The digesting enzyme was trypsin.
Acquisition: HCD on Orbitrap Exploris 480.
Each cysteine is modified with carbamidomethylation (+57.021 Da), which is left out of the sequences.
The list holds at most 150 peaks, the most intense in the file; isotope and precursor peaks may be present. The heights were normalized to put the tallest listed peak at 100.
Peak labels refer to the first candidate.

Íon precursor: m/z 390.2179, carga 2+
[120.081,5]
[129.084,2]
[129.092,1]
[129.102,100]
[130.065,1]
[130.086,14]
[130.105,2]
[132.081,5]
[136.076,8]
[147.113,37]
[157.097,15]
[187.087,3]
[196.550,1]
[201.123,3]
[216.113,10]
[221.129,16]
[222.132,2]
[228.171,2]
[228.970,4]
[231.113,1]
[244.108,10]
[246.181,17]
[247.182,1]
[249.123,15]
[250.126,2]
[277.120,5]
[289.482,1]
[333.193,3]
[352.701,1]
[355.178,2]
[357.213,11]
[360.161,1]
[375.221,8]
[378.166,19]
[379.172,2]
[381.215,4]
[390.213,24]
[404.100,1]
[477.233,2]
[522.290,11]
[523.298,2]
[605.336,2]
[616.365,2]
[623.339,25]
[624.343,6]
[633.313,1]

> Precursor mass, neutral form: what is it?
The neutral mass is 778.421 Da, from (m/z − 1.00728) × 2.

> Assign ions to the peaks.
Imm-F (120.081); a_2 (129.102); y_1-NH3 (130.086); a_2 isotope (130.105); y_1 (147.113); b_2 (157.097); internal VT (201.123); internal TF-CO (221.129); internal TF-CO isotope (222.132); y_2-H2O (228.171); internal TF-H2O (231.113); y_2 (246.181); y_2 isotope (247.182); internal TF (249.123); internal TF isotope (250.126); internal FE (277.120); y_6-H2O++ (352.701); y_3-H2O (357.213); y_3 (375.221); internal TFE (378.166); internal TFE isotope (379.172); p-H2O++ (381.215); internal VTFE (477.233); y_4 (522.290); y_4 isotope (523.298); y_5-H2O (605.336); y_5 (623.339); y_5 isotope (624.343)

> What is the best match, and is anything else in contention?
- GVTFEVK [0.99]

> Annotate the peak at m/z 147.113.
m/z 147.113 is due to y_1, that is, the last residue (K), charge 1+.

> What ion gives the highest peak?
What appears at m/z 129.102 is a_2, namely the first 2 residues (GV), charge 1+, minus CO.

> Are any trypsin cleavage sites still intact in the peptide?
No missed sites.

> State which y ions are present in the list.
y1, y2, y3, y4 and y5.